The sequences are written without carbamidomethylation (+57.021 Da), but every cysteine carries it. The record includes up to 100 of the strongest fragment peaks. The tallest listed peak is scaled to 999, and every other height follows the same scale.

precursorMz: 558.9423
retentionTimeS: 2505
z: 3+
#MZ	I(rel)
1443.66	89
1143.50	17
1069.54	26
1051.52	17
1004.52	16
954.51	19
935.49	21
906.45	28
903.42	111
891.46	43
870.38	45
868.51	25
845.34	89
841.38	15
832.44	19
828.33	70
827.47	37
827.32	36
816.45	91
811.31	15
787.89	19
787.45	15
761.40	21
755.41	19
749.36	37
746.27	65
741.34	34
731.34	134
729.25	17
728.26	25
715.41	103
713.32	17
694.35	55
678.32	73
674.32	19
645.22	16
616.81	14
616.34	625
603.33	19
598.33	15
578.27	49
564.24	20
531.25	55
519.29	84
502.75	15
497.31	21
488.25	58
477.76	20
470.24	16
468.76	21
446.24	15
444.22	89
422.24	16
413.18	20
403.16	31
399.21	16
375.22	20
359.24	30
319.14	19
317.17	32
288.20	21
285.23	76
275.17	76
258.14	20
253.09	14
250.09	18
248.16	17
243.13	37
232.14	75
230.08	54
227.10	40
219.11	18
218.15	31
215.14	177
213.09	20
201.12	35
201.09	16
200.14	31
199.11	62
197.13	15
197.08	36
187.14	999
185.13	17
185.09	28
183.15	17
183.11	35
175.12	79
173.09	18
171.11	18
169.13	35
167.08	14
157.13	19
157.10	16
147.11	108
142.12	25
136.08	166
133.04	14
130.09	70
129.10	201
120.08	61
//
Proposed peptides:
* TLNDYDHTVPPFGAK - very high, 99%
Elemental formula: C76H111N19O24 | Calculated monoisotopic mass: 1673.8049 Da | Precursor error: +0.1 ppm | Share of listed intensity explained: 54% | Bond coverage: 9 of 14 | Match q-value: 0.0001 | Organism: Sordaria macrospora | Observed mass: 1673.805 Da | Stretches of unproven order: T1-L2, N3-H7
Labelled peaks: 129.10 (y1-18), 130.09 (y1-17), 136.08 (immonium Y), 147.11 (y1), 187.14 (a2), 197.13 (b2-18), 200.14 (y2-18), 201.12 (y2-17), 215.14 (b2), 218.15 (y2), 230.08 (int ND), 253.09 (int DH), 258.14 (y3-17), 275.17 (y3), 422.24 (y4), 470.24 (int PPFGA), 519.29 (y5), 616.34 (y6), 715.41 (y7), 816.45 (y8), 1051.52 (y10-17), 1443.66 (y13-17)
Likely co-fragmented peptide: LEGPDGHKDSVYSVAFSPDGR, charge 4, m/z 559.02; its peaks: 175.12 (y1), 232.14 (y2), 243.13 (b2), 444.22 (y4), 531.25 (y5), 678.32 (y6), 749.36 (y7)

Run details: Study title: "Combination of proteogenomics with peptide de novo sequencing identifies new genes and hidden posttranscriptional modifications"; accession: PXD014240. Organism of origin: Sordaria macrospora. The sample: strain: R19027 (wild type); genotype: wild type; genome: PRJNA391581; material: mycelium; time: 7 days; medium: BMM liquid medium; method: trypsin digestion, pH 8. The proteins underwent trypsin digestion.